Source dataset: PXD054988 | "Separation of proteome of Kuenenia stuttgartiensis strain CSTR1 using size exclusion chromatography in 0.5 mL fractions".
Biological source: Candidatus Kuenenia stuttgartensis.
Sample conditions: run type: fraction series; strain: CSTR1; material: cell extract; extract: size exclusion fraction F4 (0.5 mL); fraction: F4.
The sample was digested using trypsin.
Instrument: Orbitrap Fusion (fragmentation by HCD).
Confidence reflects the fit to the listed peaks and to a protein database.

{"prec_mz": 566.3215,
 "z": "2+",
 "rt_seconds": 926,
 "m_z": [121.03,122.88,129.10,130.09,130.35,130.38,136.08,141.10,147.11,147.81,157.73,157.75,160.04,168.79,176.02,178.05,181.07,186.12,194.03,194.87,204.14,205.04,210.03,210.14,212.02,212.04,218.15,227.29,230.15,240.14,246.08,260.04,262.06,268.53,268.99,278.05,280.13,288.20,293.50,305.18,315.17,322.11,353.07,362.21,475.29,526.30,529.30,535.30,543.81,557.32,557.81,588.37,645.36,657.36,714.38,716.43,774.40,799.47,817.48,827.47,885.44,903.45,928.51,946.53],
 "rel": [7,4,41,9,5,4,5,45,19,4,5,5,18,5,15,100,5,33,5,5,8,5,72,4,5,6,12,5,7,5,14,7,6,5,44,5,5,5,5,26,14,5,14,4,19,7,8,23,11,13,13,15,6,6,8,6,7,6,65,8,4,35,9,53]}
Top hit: [Carbamidomethyl]-KETQLGISAK [0.75]; K[Carbamidomethyl]ETQLGISAK [0.10]
These differ only in where the modification sits.
Measured neutral mass: 1130.628 Da
Peak labels under the best match: 817.48 is y8, 946.53 is y9, 129.10 is y1-H2O, 186.12 is b1, 305.18 is y3, 475.29 is y5, 147.11 is y1, 588.37 is y6, 315.17 is b2, 557.81 is parent-NH3++, 557.32 is parent-H2O++, 218.15 is y2, 928.51 is y9-H2O, 130.09 is y1-NH3, 827.47 is b7, 714.38 is b6, 716.43 is y7, 799.47 is y8-H2O, 657.36 is b5